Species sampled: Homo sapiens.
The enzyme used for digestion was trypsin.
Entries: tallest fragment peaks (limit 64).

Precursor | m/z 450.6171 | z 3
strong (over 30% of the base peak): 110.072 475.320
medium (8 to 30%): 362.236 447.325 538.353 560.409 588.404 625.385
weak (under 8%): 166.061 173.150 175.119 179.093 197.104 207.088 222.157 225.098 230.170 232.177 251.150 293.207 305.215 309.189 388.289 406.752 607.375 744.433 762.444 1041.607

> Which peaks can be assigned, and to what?
110.072 imm. H; 197.104 internal HS-CO; 207.088 internal HS-H2O; 225.098 internal HS; 251.150 internal LH; 305.215 tag ion; 362.236 b1; 406.752 b5 2+; 447.325 a2; 475.320 b2; 538.353 y2; 560.409 a3; 588.404 b3; 607.375 y3-H2O; 625.385 y3; 744.433 y4-H2O; 762.444 y4

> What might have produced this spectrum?
[+304.2071]-GLLHSSK[+304.2071], 0.99

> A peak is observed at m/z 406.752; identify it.
m/z 406.752 = b5 2+; the first 5 residues (GLLHS), charge 2+.

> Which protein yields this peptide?
Cell division cycle protein 23 homolog (CDC23, Q9UJX2), residues 47 to 53; the same sequence is also encoded elsewhere (other genes: 1).

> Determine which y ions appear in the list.
y2, y3 and y4.

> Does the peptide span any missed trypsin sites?
It has none.